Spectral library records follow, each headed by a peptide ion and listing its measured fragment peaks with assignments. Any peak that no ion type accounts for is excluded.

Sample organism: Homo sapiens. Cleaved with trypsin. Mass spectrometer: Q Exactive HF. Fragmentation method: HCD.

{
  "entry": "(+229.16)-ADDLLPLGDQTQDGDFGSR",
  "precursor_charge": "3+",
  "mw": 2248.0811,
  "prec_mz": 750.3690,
  "mz": [112.087,120.081,145.061,158.092,171.113,173.056,175.119,183.149,201.123,211.144,212.103,229.118,230.113,230.170,244.093,245.124,262.151,268.165,273.212,286.140,301.114,301.207,302.146,319.172,383.192,416.234,432.186,448.230,449.215,466.241,511.252,531.261,616.351,638.289,644.345,729.435,753.316,757.429,854.484,863.364,864.346,881.374,982.424,1093.456,1110.482,1282.529],
  "intensity": [3.0,10.7,1.8,6.4,1.6,2.9,11.1,25.9,2.3,10.1,4.9,3.9,1.6,21.0,3.2,2.3,2.1,6.2,2.3,1.8,1.6,3.5,3.4,7.4,8.6,9.0,1.6,1.6,3.3,40.8,2.0,100.0,5.9,20.5,64.4,15.4,10.6,50.2,1.8,1.6,5.0,6.3,7.1,3.8,2.8,4.9],
  "annotation": ["imm. R-NH3","imm. F","internal GS","y1-NH3","internal LG","internal GD","y1","internal LP-CO","internal DL-CO","internal LP","internal QT-H2O","internal DL","internal QT","tag ion","internal DQ","y2-NH3","y2","internal PLG","a1","internal LGD","internal GDQ","b1","y3-NH3","y3","internal PLGD","b2","y8-H2O++","y4-H2O","y4-NH3","y4","internal PLGDQ","b3","a4","y6","b4","a5","y7","b5","b6","y8-H2O","y8-NH3","y8","y9","y10-NH3","y10","y12"]
}
Confidence: 99%